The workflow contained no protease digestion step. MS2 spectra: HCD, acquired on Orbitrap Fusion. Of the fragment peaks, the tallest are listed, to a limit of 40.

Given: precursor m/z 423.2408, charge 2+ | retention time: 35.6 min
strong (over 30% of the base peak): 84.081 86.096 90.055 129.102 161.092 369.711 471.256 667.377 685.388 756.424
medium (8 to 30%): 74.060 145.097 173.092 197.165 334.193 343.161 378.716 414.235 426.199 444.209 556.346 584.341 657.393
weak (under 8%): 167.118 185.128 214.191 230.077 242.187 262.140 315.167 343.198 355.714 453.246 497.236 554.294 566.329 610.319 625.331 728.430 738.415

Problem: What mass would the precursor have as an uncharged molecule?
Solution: It comes to 844.467 Da, via (m/z − 1.00728) × 2.

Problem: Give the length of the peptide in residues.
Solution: Residues: 9.

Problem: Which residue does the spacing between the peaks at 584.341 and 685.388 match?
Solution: Here the gap is 101.047, a match for threonine (T) with its residue mass of 101.048.

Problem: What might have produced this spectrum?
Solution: KIGGDLTAA (prob. 0.98)

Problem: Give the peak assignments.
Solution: y1 (90.055), y2 (161.092), y3 (262.140), b2 (242.187), b5 (471.256), b6 (584.341), b7 (685.388), b7++ (343.198), b8 (756.424), b8++ (378.716), b5-H2O (453.246), b6-H2O (566.329), b7-H2O (667.377), b7-H2O++ (334.193), b8-H2O (738.415), b8-H2O++ (369.711), a2 (214.191), a6 (556.346), a7 (657.393), a8 (728.430), prec-H2O++ (414.235), internal-TA-CO (145.097), internal-TA (173.092), internal-GGD (230.077), internal-IGGD (343.161), immonium T (74.060), immonium K-NH3 (84.081), immonium L/I (86.096)